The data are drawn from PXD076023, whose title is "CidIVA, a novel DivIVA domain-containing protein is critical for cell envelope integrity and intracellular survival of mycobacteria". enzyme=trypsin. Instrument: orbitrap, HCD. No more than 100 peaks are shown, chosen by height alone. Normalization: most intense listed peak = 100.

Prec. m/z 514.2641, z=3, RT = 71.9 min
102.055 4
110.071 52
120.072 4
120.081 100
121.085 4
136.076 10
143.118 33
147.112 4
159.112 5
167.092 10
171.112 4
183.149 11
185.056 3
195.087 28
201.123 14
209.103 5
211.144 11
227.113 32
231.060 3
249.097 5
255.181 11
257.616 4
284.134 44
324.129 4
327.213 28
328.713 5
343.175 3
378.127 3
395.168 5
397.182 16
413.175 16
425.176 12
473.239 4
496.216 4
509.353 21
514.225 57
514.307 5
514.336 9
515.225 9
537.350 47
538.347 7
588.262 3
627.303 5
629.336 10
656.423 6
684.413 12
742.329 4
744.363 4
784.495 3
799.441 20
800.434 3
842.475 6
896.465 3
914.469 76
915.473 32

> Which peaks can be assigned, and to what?
y2 +HA = 227.11 | y3 +G = 284.13 | y4 +E = 413.18 | y5^2+ +T = 257.62 | y6 +I = 627.30 | y7 +D = 742.33 | b2 +GI = 171.11 | b3 +R = 327.21 | b5 +PL = 537.35 | b6 +F = 684.41 | b7 +D = 799.44 | b8 +D = 914.47 | b11^2+ +ITE = 629.34 | y2-18 = 209.10 | y4-18 = 395.17 | y5-18 = 496.22 | b8-18 = 896.47 | a2 = 143.12 | a5 = 509.35 | a6 = 656.42 | int. GH-28 = 167.09 | int. PL-28 = 183.15 | int. GH = 195.09 | int. PL = 211.14 | int. DD = 231.06 | int. EGH = 324.13 | int. FDD = 378.13 | int. TEGH = 425.18 | int. PLFD = 473.24 | int. PLFDD = 588.26 | immonium E = 102.06 | immonium H = 110.07 | immonium F = 120.08 | immonium F M+1 = 121.09 | b8 M+1 = 915.47

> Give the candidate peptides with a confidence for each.
GIRPLFDDITEGHA [99%]

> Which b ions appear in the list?
b2, b3, b5, b6, b7, b8 and b11.

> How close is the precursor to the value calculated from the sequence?
Error in ppm: +1.5 (calculated m/z 514.2633).

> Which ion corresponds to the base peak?
Ion: immonium F. m/z: 120.081. Corresponds to the immonium ion of phenylalanine.